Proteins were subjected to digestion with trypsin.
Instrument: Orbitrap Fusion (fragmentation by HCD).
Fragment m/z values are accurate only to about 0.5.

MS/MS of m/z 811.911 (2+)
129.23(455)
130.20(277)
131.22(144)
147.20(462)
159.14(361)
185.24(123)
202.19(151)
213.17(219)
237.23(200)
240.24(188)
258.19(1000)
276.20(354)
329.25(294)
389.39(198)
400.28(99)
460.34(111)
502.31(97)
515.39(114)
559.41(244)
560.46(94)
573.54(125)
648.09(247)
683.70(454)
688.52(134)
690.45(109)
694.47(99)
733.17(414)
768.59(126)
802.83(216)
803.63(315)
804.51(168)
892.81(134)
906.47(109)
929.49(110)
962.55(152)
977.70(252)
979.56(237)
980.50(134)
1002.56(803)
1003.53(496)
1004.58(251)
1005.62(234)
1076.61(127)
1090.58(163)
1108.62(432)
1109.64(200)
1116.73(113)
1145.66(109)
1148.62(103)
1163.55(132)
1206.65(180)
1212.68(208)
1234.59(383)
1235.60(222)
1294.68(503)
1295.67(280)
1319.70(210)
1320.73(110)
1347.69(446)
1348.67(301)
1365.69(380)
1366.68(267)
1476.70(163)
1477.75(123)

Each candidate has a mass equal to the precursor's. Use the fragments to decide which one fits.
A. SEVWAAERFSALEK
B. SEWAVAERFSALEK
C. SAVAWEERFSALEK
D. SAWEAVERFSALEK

Best fit: C

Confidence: secure, 99%
What each peak is:
129.23 y1-H2O
147.20 y1
240.24 b3-H2O
258.19 b3
276.20 y2
329.25 b4
389.39 y3
460.34 y4
515.39 b5
648.09 y10++
683.70 y11++
694.47 y6
733.17 y12++
768.59 y13++
802.83 precursor-H2O++
929.49 b8
962.55 y8-NH3
979.56 y8
980.50 y8 M+1
1076.61 b9
1090.58 y9-H2O
1108.62 y9
1109.64 y9 M+1
1145.66 b10-H2O
1163.55 b10
1206.65 a11
1234.59 b11
1235.60 b11 M+1
1294.68 y10
1295.67 y10 M+1
1319.70 a12
1347.69 b12
1348.67 b12 M+1
1365.69 y11
1366.68 y11 M+1
1476.70 b13
1477.75 b13 M+1